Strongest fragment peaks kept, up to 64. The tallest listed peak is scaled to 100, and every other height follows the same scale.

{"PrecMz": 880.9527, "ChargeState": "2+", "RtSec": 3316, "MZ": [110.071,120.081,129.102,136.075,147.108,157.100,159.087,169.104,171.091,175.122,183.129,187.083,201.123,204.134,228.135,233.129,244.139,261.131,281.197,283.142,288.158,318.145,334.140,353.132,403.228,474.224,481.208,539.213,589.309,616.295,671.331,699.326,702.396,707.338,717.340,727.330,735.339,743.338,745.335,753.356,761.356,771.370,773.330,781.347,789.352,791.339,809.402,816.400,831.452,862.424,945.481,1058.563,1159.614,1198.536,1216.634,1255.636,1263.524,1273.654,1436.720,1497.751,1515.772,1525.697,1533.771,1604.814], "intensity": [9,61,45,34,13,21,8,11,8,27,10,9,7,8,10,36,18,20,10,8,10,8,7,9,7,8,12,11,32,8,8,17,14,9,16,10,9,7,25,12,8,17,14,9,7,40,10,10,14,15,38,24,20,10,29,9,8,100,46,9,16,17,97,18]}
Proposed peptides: {"GVAPYGGTLNEIWLDR": 0.90, "GVAPYGGTLNELWLDR": 0.10}
The sequence fits with Ile and with Leu.
Mods: none | Molecular formula: C80H121N21O24 | Calculated monoisotopic mass: 1759.8893 Da | Explained intensity: 50% | Precursor neutral mass: 1759.891 Da | Order not shown by the fragments: G1-V2, N10-E11, L14-D15
Peak identities for the first candidate: 1273.654 is y11+ | 1533.771 is y13+ | 1436.720 is y12+ | 129.102 is a2+ | 945.481 is y7+ | 136.075 is Imm-Y | 589.309 is y4+ | 1216.634 is y10+ | 175.122 is y1+ | 1058.563 is y8+ | 157.100 is b2+ | 1159.614 is y9+ | 1604.814 is y14+ | 1515.772 is y13-H2O+ | 702.396 is y5+ | 228.135 is b3+ | 1255.636 is y11-H2O+ | 318.145 is internal-PYG | 403.228 is y3+

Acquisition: Peptides were produced with trypsin as the protease.